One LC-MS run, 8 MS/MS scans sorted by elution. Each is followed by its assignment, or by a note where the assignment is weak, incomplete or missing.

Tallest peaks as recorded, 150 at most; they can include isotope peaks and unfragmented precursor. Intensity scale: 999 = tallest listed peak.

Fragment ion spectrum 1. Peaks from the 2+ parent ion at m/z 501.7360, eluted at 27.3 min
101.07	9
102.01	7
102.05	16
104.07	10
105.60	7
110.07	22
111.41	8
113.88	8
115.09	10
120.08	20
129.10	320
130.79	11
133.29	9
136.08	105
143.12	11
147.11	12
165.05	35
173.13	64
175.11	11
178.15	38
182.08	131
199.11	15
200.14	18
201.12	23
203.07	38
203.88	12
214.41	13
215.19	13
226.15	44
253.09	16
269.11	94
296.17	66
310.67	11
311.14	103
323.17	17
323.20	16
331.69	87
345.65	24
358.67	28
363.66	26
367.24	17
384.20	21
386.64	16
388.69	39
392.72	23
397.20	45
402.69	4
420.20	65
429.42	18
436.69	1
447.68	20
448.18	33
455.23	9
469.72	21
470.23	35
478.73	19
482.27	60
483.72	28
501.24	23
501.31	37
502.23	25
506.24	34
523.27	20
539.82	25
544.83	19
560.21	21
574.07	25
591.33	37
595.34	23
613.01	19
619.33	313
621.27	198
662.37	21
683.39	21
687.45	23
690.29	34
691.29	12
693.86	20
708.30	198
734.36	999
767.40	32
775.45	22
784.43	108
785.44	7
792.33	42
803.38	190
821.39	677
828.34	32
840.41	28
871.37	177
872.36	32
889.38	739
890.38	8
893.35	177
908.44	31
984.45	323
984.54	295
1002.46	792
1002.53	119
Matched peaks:
imm(H)	110.07
imm(Y)	136.08
y1	182.08
int. DS	203.07
int. DH	253.09
y2	269.11
b6-H2O++	358.67
b3	367.24
b4	482.27
int. PRDH	506.24
a5	591.33
b5	619.33
int. PRDHD	621.27
int. PRDHDS	708.30
b6	734.36
y6	792.33
b7-H2O	803.38
b7	821.39
y7-H2O	871.37
y7	889.38
y7 13C	890.38
prec	1002.46
Candidates, best first: {"LPRDHDSY": "highly likely"}

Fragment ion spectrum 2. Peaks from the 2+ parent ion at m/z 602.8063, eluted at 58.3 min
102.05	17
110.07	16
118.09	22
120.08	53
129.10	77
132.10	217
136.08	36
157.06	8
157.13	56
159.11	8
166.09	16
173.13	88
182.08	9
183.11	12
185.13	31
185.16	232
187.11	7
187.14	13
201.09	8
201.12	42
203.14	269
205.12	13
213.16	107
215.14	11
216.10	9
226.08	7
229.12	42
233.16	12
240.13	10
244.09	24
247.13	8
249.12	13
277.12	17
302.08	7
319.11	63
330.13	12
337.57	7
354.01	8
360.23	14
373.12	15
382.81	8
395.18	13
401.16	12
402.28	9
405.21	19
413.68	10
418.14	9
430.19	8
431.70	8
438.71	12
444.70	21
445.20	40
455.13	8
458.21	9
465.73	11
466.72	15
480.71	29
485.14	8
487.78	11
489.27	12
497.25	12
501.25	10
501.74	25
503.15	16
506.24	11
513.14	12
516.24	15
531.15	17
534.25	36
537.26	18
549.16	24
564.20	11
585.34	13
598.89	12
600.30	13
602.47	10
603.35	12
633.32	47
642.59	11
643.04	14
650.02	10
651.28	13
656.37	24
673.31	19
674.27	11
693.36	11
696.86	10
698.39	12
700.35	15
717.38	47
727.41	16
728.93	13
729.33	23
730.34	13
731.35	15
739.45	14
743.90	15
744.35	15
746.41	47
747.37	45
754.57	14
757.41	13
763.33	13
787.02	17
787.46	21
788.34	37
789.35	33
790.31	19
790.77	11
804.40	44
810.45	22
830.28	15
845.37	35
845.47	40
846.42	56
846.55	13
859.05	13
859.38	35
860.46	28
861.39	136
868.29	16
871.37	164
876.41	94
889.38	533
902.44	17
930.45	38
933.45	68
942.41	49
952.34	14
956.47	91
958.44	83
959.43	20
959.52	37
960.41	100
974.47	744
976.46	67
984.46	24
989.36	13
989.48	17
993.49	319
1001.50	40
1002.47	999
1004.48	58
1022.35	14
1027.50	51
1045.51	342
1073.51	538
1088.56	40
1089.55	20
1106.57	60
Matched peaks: no ion series assigned
Candidates, best first: no reliable match
Some peaks fit a peptide that may have been co-isolated: VLFEKEVNEV [z=2] - y1 118.09, b2 213.16, y2 247.13, b3 360.23, b4 489.27, y6 717.38, b6 746.41, b7 845.47, y7 846.42, b8 959.52, y8 993.49, b9 1088.56, y9 1106.57

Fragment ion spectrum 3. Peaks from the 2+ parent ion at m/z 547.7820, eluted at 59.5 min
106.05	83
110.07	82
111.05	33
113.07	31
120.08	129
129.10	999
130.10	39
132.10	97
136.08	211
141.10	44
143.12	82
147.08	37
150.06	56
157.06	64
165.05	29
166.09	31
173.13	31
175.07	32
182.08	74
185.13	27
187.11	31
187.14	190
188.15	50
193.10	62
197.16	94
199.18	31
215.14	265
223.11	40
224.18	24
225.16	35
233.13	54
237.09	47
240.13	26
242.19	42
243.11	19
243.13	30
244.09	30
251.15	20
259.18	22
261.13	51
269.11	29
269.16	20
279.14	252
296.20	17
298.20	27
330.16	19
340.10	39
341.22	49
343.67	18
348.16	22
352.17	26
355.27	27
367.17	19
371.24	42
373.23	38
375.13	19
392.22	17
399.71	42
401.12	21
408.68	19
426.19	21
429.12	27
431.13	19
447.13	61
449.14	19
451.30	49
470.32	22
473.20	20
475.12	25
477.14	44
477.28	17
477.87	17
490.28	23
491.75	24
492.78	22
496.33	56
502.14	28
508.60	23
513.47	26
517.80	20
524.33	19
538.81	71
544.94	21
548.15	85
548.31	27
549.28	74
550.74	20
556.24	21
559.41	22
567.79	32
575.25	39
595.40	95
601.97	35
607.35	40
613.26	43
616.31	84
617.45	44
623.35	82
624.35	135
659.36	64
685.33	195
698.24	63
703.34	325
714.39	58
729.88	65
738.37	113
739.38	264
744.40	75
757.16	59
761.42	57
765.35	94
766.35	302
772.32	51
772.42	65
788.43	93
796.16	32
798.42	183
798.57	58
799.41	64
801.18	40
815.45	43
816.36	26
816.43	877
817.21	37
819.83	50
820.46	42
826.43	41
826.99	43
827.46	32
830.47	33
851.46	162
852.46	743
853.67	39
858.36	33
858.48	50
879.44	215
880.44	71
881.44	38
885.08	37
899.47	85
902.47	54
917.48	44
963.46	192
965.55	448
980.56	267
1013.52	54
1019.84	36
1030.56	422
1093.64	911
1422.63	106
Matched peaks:
y1	132.10
y2-CH4SO	215.14
b2-H2O	224.18
b2-NH3	225.16
b2	242.19
y2-H2O	261.13
y2	279.14
int. ESL	330.16
int. SLM[Oxidation]	348.16
b6++	352.17
b3	373.23
int. MNE	375.13
y3	392.22
b7-H2O++	399.71
b5	616.31
b6-H2O	685.33
b6	703.34
a7	788.43
b7-H2O	798.42
b7-NH3	799.41
b7	816.43
b8-CH4SO	899.47
b8	963.46
Candidates, best first: {"KLMNESLM[Oxidation]L": "almost certain"}

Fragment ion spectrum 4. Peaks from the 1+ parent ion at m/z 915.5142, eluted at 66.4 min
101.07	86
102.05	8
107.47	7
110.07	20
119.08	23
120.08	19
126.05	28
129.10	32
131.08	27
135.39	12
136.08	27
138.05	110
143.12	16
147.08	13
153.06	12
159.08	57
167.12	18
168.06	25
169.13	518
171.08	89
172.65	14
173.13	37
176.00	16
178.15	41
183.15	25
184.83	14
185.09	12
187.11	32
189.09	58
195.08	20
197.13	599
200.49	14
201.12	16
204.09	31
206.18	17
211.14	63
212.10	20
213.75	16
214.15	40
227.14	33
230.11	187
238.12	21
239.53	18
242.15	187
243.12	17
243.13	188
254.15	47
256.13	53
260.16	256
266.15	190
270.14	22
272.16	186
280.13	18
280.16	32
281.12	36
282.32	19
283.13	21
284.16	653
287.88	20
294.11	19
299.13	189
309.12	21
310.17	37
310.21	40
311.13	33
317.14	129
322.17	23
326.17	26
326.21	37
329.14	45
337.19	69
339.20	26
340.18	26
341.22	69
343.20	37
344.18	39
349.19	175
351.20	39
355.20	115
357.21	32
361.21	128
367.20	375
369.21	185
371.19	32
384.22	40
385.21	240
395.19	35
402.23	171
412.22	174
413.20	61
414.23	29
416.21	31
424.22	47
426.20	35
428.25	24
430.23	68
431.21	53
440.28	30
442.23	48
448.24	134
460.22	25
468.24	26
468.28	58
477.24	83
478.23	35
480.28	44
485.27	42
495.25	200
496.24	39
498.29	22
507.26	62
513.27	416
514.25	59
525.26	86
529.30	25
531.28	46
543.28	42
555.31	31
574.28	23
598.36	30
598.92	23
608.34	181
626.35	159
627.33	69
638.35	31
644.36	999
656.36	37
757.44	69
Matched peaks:
imm(Q)	101.07
a2	131.08
b2	159.08
y2-H2O	242.15
y2	260.16
int. PVS-H2O	266.15
b3	272.16
int. PVS	284.16
int. STQ-H2O	299.13
int. IPV	310.21
int. STQ	317.14
a4	341.22
y3-H2O	343.20
b4-H2O	351.20
y3	361.21
b4	369.21
int. PVST	385.21
int. VSTQ	416.21
y4-H2O	430.23
y4-NH3	431.21
a5	440.28
y4	448.24
b5	468.28
int. PVSTQ	513.27
y5-H2O	529.30
b6	555.31
y6-H2O	626.35
y6-NH3	627.33
b7-H2O	638.35
y6	644.36
b7	656.36
y7	757.44
Candidates, best first: {"SAIPVSTQL": "highly likely"}

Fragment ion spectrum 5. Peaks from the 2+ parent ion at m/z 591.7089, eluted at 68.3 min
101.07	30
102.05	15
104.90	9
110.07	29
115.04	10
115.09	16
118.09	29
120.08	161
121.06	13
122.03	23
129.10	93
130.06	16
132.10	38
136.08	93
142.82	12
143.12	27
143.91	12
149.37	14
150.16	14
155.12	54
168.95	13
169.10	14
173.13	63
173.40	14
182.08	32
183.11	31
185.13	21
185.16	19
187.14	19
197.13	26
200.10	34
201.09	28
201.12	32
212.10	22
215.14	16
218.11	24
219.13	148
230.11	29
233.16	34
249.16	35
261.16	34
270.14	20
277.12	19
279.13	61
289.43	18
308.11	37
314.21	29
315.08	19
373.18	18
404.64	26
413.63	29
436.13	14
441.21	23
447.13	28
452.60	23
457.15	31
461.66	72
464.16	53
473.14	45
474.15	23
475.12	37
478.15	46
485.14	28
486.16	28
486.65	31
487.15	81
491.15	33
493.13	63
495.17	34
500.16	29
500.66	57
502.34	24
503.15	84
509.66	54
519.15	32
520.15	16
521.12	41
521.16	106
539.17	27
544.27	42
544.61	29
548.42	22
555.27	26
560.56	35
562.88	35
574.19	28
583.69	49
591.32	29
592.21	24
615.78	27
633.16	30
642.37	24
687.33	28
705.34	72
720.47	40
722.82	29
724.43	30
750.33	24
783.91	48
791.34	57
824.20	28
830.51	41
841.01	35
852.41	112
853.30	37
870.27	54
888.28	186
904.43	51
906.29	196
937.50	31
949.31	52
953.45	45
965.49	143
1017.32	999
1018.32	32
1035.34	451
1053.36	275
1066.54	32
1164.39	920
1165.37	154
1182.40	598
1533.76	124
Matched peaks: no ion series assigned
Candidates, best first: no confident match

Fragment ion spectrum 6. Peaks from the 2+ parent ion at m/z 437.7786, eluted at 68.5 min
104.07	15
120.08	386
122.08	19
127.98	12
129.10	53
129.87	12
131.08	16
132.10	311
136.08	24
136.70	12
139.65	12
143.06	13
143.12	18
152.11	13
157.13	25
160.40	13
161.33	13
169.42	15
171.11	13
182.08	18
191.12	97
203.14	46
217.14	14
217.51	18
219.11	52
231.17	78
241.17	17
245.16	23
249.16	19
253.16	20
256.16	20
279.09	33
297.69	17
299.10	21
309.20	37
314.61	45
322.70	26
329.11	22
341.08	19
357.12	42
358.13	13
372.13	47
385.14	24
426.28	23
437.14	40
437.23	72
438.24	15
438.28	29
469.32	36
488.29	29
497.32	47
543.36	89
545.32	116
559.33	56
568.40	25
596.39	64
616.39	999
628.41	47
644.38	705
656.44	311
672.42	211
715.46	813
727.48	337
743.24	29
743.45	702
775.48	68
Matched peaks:
imm(F)	120.08
y1	132.10
a2	191.12
b2	219.11
y2	231.17
int. GVV	256.16
b6++	322.70
int. IRGV	426.28
b4	488.29
y5	543.36
b5	545.32
a6	616.39
b6	644.38
y6	656.44
a7	715.46
y7	727.48
b7	743.45
Candidates, best first: {"FAIRGVVL": "almost certain"}

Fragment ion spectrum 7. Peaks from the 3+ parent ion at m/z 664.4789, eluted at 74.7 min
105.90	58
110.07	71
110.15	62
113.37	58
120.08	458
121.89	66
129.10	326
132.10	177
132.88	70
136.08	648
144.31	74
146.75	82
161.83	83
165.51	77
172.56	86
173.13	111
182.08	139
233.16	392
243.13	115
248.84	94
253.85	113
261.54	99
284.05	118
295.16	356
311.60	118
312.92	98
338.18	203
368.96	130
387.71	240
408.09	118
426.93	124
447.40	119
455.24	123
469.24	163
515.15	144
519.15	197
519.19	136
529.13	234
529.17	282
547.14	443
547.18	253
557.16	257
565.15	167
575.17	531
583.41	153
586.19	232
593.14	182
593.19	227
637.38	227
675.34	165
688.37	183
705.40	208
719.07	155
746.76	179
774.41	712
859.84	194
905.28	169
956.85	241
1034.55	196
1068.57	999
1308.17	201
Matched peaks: no ion series assigned
Candidates, best first: no confident match

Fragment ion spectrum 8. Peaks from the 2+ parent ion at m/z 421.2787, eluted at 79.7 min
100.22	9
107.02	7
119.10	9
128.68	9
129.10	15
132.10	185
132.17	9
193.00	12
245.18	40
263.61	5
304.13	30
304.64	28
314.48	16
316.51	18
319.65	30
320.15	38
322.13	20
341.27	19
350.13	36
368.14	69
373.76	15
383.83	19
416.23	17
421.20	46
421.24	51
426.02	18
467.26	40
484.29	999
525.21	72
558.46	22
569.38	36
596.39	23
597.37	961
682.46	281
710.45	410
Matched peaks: no ion series assigned
Candidates, best first: no confident match

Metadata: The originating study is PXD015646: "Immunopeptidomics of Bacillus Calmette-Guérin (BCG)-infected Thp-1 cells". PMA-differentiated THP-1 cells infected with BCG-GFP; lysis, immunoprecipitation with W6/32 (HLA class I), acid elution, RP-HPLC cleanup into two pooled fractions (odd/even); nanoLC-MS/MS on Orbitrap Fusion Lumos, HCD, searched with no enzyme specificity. The sample: organism: Homo sapiens infected with Mycobacterium bovis BCG; strain: THP-1; material: macrophage-like cells (PMA-differentiated); treatment: infection with BCG-GFP; extract: HLA class I-bound peptides (W6/32 immunoprecipitation); fraction: pooled odd HPLC fractions. The samples were not digested with a protease. The peptides were measured on Orbitrap Fusion Lumos.